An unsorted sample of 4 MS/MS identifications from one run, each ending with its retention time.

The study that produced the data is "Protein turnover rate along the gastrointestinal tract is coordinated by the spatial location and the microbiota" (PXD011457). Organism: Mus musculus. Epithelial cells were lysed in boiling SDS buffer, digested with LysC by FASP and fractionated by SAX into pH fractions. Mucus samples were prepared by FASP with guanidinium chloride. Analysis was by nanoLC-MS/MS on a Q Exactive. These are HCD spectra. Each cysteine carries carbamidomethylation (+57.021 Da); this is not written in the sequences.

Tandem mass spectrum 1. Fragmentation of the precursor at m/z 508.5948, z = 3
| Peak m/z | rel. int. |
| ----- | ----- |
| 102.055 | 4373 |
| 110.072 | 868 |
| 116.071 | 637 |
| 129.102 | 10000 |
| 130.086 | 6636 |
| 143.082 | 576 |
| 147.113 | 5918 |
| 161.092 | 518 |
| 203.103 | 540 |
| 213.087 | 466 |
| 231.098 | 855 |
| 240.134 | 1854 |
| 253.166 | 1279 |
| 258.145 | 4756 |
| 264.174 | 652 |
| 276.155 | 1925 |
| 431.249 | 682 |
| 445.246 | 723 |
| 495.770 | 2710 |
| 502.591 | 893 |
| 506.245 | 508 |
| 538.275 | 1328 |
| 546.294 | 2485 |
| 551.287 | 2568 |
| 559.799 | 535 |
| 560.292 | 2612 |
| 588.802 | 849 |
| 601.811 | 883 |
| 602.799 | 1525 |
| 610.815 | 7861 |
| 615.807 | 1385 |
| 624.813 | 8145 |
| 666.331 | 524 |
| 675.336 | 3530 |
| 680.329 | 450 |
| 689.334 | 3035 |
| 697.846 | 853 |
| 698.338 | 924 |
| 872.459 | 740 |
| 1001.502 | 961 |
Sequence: LRTRTSSSETEEK 0.99
Fragment assignments: 102.055 [imm(E)], 129.102 [y1-H2O], 130.086 [y1-NH3], 147.113 [y1], 203.103 [y3^2], 213.087 [ET-H2O internal], 231.098 [ET internal], 253.166 [b2-NH3], 258.145 [y2-H2O], 264.174 [b4^2], 276.155 [y2], 445.246 [b8^2], 502.591 [precursor-H2O^3], 506.245 [y4], 551.287 [b10-H2O^2], 560.292 [b10^2], 615.807 [b11-H2O^2], 624.813 [b11^2], 680.329 [b12-H2O^2], 689.334 [b12^2], 872.459 [b8-NH3], 1001.502 [b9-NH3]
RT (min): 5.3

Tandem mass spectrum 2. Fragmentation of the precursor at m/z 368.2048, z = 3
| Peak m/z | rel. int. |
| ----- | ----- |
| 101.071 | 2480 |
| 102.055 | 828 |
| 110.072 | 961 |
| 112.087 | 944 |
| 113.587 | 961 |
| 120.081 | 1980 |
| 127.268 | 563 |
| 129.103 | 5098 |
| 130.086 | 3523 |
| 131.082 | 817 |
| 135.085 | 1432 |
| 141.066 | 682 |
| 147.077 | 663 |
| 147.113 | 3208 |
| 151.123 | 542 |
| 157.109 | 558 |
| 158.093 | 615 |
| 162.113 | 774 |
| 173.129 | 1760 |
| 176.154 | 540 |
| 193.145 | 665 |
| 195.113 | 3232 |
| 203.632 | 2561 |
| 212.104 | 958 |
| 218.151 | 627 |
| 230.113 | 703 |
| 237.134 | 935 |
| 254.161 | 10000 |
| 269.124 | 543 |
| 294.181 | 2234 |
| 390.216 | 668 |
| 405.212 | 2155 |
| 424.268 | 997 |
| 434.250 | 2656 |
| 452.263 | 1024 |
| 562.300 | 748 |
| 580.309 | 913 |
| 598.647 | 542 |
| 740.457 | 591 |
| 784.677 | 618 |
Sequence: RPPTAGTQFK 0.99
Fragment assignments: 101.071 [imm(Q)], 112.087 [imm(R-NH3)], 120.081 [imm(F)], 129.103 [y1-H2O], 130.086 [y1-NH3], 147.113 [y1], 195.113 [PP internal], 212.104 [TQ-H2O internal], 230.113 [TQ internal], 237.134 [b2-NH3], 254.161 [b2], 294.181 [y2], 405.212 [b8^2], 424.268 [a4], 434.250 [b4-H2O], 452.263 [b4], 580.309 [y5]
RT (min): 16.2

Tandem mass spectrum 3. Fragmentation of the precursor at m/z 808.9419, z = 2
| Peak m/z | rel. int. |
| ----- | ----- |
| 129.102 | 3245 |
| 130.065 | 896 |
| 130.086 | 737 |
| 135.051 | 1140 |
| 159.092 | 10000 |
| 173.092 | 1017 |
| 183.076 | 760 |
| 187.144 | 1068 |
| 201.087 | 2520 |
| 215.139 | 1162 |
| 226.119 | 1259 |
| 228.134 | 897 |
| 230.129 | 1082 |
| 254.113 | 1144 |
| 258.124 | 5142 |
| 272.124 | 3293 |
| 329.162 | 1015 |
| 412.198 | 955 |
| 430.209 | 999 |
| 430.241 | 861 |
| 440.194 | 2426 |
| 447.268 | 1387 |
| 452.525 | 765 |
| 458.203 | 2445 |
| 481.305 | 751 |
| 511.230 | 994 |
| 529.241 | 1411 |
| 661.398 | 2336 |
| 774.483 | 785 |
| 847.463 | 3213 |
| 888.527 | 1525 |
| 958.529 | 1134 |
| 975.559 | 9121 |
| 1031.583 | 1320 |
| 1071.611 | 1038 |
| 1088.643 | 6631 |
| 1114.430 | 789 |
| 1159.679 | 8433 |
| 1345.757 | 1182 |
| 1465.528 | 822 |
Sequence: EAAWAISNLTISGRK 0.99
Fragment assignments: 129.102 [y1-H2O], 130.086 [y1-NH3], 159.092 [imm(W)], 173.092 [a2], 183.076 [b2-H2O], 187.144 [LT-CO internal], 201.087 [b2], 215.139 [LT internal], 228.134 [NL internal], 230.129 [AW-CO internal], 254.113 [b3-H2O], 258.124 [AW internal], 272.124 [b3], 329.162 [AAW internal], 430.209 [a4], 430.241 [y4-NH3], 440.194 [b4-H2O], 447.268 [y4], 458.203 [b4], 511.230 [b5-H2O], 529.241 [b5], 661.398 [y6], 774.483 [y7], 888.527 [y8], 958.529 [y9-NH3], 975.559 [y9], 1071.611 [y10-NH3], 1088.643 [y10], 1159.679 [y11], 1345.757 [y12]
RT (min): 89.6

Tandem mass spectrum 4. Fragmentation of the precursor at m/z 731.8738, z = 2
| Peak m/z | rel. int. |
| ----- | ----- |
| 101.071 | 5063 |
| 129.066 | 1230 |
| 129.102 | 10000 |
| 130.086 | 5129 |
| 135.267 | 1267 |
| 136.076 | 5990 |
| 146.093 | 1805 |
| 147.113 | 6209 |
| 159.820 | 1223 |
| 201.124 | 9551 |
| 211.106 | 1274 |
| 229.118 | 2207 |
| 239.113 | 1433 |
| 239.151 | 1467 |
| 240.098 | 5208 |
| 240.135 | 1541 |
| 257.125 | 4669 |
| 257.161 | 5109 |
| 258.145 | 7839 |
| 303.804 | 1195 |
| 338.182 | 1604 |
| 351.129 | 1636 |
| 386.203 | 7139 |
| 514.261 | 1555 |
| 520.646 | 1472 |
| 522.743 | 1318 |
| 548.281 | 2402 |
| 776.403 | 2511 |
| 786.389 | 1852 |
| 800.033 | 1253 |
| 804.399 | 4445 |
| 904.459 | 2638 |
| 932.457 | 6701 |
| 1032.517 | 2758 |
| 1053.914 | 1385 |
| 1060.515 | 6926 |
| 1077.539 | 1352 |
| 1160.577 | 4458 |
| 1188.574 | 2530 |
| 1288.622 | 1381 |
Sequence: EVYRQQQQQQK 0.99
Fragment assignments: 101.071 [imm(Q)], 129.102 [y1-H2O], 130.086 [y1-NH3], 136.076 [imm(Y)], 147.113 [y1], 201.124 [a2], 211.106 [b2-H2O], 229.118 [b2], 257.125 [QQ internal], 257.161 [y2-H2O], 258.145 [y2-NH3], 386.203 [y3-NH3], 514.261 [y4-NH3], 548.281 [b4], 776.403 [a6], 786.389 [b6-H2O], 804.399 [b6], 904.459 [a7], 932.457 [b7], 1032.517 [a8], 1060.515 [b8], 1160.577 [a9], 1188.574 [b9]
RT (min): 7.3